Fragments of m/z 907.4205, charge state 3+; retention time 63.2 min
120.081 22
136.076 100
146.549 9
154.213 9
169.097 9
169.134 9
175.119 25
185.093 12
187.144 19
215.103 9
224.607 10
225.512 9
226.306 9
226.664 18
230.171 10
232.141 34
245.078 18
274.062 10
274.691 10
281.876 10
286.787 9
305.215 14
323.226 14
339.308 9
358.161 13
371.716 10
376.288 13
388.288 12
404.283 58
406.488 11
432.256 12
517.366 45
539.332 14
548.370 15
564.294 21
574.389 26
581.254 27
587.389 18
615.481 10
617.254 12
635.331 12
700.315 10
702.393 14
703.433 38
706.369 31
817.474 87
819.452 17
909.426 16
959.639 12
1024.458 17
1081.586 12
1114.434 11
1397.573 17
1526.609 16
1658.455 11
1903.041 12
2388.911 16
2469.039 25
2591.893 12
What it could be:
1. (tmtpro)-VLGENYTLEDEEDSQIC(mmts)TVGR (confidence 99%)
Chemical formula: C107[13C]7H183N27[15N]2O43S2
Theoretical neutral mass: 2719.2642 Da
Mass error: -9.0 ppm
Bonds covered: 14 of 20
Protein match: 116 kDa U5 small nuclear ribonucleoprotein component (EFTUD2, Q15029)
Residues: 509-529
Order taken from the database: Y6-T7, D10-E12, S14-I16, T18-V19
Fragment annotation:
y1: 175.119
y2: 232.141
y4: 432.256
y5: 581.254
y8: 909.426
y9: 1024.458
y12: 1397.573
y13: 1526.609
b1: 404.283
b2: 517.366
b3: 574.389
b4: 703.433
b5: 817.474
b7: 1081.586
a1: 376.288
ED internal: 245.078
LED internal: 358.161
imm(Y): 136.076
whole tag: 305.215

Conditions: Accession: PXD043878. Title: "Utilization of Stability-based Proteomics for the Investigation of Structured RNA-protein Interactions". The sample was sourced from Homo sapiens. Sample details: strain: LNCaP; material: nuclear lysate. Proteins were subjected to digestion with trypsin. MS2 spectra: HCD, acquired on Orbitrap Exploris 480.